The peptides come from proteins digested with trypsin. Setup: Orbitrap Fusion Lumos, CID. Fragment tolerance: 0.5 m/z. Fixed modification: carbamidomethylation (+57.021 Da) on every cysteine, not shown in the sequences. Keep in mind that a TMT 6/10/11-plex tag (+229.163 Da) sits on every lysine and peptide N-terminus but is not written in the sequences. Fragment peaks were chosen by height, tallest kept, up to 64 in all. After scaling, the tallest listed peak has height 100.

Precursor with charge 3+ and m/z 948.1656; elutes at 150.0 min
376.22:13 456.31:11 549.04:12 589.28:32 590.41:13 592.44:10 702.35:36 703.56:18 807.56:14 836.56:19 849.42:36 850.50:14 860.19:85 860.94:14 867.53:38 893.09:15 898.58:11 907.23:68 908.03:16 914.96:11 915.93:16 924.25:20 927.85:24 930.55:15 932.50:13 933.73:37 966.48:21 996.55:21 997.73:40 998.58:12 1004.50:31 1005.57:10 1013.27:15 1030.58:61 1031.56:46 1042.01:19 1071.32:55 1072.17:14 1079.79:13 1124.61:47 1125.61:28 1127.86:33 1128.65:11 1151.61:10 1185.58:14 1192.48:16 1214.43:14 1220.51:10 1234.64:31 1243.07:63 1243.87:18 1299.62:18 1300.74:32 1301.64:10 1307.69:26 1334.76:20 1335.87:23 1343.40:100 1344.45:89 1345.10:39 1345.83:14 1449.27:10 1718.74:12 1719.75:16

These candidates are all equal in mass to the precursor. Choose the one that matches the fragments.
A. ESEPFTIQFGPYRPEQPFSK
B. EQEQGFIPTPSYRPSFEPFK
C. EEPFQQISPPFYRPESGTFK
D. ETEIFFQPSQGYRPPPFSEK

D; ETEIFFQPSQGYRPPPFSEK.

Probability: 99%
Peak identities:
- y1, 376.22
- y3, 592.44
- y5, 836.56
- y7, 1030.58
- y13 2+, 860.19
- y14 2+, 924.25
- y15 2+, 997.73
- y16 2+, 1071.32
- y17 2+, 1127.86
- y18 2+, 1192.48
- y19 2+, 1243.07
- b3, 589.28
- b4, 702.35
- b5, 849.42
- b6, 996.55
- b7, 1124.61
- b13 2+, 907.23
- b15 2+, 1004.50
- y14-H2O 2+, 914.96
- b3 13C, 590.41
- b5 13C, 850.50
- y7 13C, 1031.56
- b7 13C, 1125.61